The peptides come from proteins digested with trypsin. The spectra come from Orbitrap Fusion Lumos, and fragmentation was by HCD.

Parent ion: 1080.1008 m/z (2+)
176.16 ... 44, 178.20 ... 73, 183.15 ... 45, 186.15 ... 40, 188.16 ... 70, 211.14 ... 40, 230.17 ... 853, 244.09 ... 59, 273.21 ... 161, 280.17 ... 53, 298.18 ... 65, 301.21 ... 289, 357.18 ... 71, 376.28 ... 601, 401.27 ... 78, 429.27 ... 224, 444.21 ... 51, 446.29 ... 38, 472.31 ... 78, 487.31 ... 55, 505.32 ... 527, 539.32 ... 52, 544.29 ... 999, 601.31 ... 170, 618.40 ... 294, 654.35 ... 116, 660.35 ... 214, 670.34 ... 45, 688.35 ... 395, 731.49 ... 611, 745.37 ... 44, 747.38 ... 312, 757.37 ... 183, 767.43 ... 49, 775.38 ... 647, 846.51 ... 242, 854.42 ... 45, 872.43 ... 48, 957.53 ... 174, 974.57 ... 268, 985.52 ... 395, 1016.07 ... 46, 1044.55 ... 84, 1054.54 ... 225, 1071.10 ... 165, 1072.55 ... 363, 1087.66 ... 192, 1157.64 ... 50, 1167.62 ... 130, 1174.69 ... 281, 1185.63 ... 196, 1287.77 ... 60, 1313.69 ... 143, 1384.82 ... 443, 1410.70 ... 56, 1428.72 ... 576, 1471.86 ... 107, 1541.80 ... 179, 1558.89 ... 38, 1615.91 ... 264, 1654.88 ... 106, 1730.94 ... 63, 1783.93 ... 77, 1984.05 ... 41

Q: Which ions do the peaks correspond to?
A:
| m/z | ion |
|---|---|
| 376.28 | y1 +K[TMT6plex] |
| 505.32 | y2 +E |
| 618.40 | y3 +I |
| 731.49 | y4 +L |
| 846.51 | y5 +D |
| 974.57 | y6 +Q |
| 1087.66 | y7 +L |
| 1174.69 | y8 +S |
| 1287.77 | y9 +L |
| 1384.82 | y10 +P |
| 1471.86 | y11 +S |
| 1558.89 | y12 +S |
| 1615.91 | y13 +G |
| 1730.94 | y14 +D |
| 301.21 | b1 +[TMT6plex]-A |
| 429.27 | b2 +Q |
| 544.29 | b3 +D |
| 601.31 | b4 +G |
| 688.35 | b5 +S |
| 775.38 | b6 +S |
| 872.43 | b7 +P |
| 985.52 | b8 +L |
| 1072.55 | b9 +S |
| 1185.63 | b10 +L |
| 1313.69 | b11 +Q |
| 1428.72 | b12 +D |
| 1541.80 | b13 +L |
| 1654.88 | b14 +I |
| 1783.93 | b15 +E |
| 487.31 | y2-18 |
| 670.34 | b5-18 |
| 757.37 | b6-18 |
| 854.42 | b7-18 |
| 1054.54 | b9-18 |
| 1167.62 | b10-18 |
| 1410.70 | b12-18 |
| 273.21 | a1 |
| 401.27 | a2 |
| 660.35 | a5 |
| 747.38 | a6 |
| 957.53 | a8 |
| 1044.55 | a9 |
| 1157.64 | a10 |
| 1071.10 | parent-18(2+) |
| 183.15 | internal PL-28 |
| 211.14 | internal PL |
| 244.09 | internal QD |
| 280.17 | internal SPL-18 |
| 298.18 | internal SPL |
| 357.18 | internal LQD |
| 444.21 | internal SLQD |
| 539.32 | internal PLSLQ |
| 654.35 | internal PLSLQD |
| 230.17 | whole tag |

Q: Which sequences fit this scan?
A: [TMT6plex]-AQDGSSPLSLQDLIEK[TMT6plex] 0.99

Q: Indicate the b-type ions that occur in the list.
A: b1, b2, b3, b4, b5, b6, b7, b8, b9, b10, b11, b12, b13, b14 and b15.